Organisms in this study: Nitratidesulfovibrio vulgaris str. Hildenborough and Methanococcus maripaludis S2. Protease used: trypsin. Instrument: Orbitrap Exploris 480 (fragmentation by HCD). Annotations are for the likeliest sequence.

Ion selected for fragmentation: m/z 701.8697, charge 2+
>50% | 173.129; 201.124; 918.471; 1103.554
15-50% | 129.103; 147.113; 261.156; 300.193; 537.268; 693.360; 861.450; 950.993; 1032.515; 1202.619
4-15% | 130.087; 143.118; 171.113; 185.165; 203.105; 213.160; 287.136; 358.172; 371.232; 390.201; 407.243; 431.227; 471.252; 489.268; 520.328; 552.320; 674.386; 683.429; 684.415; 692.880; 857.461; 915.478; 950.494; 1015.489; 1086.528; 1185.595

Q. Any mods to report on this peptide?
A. Negative.

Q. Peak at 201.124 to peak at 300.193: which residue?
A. It works out to 99.069, which fits valine (V) (residue mass 99.068).

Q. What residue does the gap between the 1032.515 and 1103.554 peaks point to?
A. Taking the difference yields 71.039, in agreement with alanine (A), residue mass 71.037.

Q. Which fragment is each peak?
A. 147.113 is y1 | 261.156 is y2 | 390.201 is y3 | 537.268 is y4 | 693.360 is y6 | 861.450 is y8 | 431.227 is y8^2 | 918.471 is y9 | 1032.515 is y10 | 1103.554 is y11 | 1202.619 is y12 | 201.124 is b2 | 300.193 is b3 | 371.232 is b4 | 129.103 is y1-H2O | 130.087 is y1-NH3 | 1015.489 is y10-NH3 | 1086.528 is y11-NH3 | 1185.595 is y12-NH3 | 173.129 is a2 | 143.118 is internal VA-CO | 171.113 is internal VA

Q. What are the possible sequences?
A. TVVANGPAGVFENK (0.99)

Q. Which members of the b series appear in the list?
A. b2, b3 and b4.

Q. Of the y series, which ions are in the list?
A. y1, y2, y3, y4, y6, y8, y9, y10, y11 and y12.